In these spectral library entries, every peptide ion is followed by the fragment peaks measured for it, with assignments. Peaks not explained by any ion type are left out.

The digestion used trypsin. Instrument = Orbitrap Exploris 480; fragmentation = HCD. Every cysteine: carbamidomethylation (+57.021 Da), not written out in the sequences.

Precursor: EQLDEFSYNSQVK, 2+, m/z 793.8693
1) 120.08   15 imm F
2) 129.10   33 y1-H2O+
3) 130.09   12 y1-NH3+
4) 136.07   24 imm Y
5) 147.11   27 y1+
6) 201.12   13 internal LD-CO
7) 216.10   7 internal SQ
8) 228.13   7 internal QV
9) 229.12   17 internal LD
10) 230.11   8 a2+
11) 240.10   100 b2-H2O+
12) 245.08   26 internal DE
13) 246.18   12 y2+
14) 258.11   72 b2+
15) 353.18   24 b3-H2O+
16) 358.16   15 internal LDE
17) 374.24   7 y3+
18) 461.27   23 y4+
19) 468.20   23 b4-H2O+
20) 575.31   28 y5+
21) 597.24   8 b5-H2O+
22) 738.38   26 y6+
23) 825.41   66 y7+
24) 955.45   7 y8-NH3+
25) 972.47   63 y8+
26) 1083.51   12 y9-H2O+
27) 1101.51   32 y9+
28) 1199.52   7 y10-NH3+
29) 1216.54   61 y10+
30) 1329.63   45 y11+
How sure: 0.99

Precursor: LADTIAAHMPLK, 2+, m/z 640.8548
1) 110.07   55 imm H
2) 129.10   100 y1-H2O+
3) 130.09   29 y1-NH3+
4) 147.11   65 y1+
5) 157.13   45 a2+
6) 185.13   39 b2+
7) 300.15   20 b3+
8) 357.25   26 y3+
9) 383.19   19 b4-H2O+
10) 401.20   14 b4+
11) 696.38   17 y6+
12) 767.42   38 y7+
13) 880.50   17 y8+
14) 1150.57   14 y11-NH3+
How sure: 0.99

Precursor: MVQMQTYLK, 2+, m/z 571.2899
1) 129.10   48 y1-H2O+
2) 130.09   23 y1-NH3+
3) 136.08   66 imm Y
4) 147.11   42 y1+
5) 200.14   7 internal VQ-CO
6) 203.12   100 a2+
7) 228.13   11 internal VQ
8) 231.12   15 b2+
9) 260.11   9 internal QM
10) 260.20   15 y2+
11) 265.12   5 internal TY
12) 359.17   7 b3+
13) 423.26   9 y3+
14) 447.23   8 y7-H2O++
15) 524.31   15 y4+
16) 783.40   22 y6+
17) 893.45   5 y7-H2O+
18) 894.44   16 y7-NH3+
19) 911.46   24 y7+
20) 1010.52   7 y8+
How sure: 0.99

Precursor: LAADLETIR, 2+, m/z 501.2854
1) 157.13   100 a2+
2) 175.12   64 y1+
3) 185.13   77 b2+
4) 258.11   16 internal AAD
5) 288.20   15 y2+
6) 518.30   17 y4+
7) 631.37   44 y5+
8) 746.40   34 y6+
9) 817.43   79 y7+
10) 888.47   53 y8+
How sure: 0.99

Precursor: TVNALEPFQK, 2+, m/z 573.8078
1) 120.08   41 imm F
2) 129.10   57 y1-H2O+
3) 130.09   12 y1-NH3+
4) 147.11   23 y1+
5) 157.13   10 internal AL-CO
6) 158.09   11 internal NA-CO
7) 173.13   100 a2+
8) 183.11   6 b2-H2O+
9) 185.13   7 internal AL
10) 186.09   10 internal NA
11) 201.12   38 b2+
12) 215.14   18 internal LE-CO
13) 217.13   5 internal PF-CO
14) 243.13   7 internal LE
15) 245.13   6 internal PF
16) 257.16   5 y2-H2O+
17) 258.14   10 y2-NH3+
18) 275.17   9 y2+
19) 298.14   8 b3-NH3+
20) 315.17   9 b3+
21) 373.18   12 internal PFQ
22) 519.29   44 y4+
23) 630.32   9 y5-H2O+
24) 648.33   7 y5+
25) 761.42   9 y6+
26) 832.45   6 y7+
27) 946.49   15 y8+
How sure: 0.90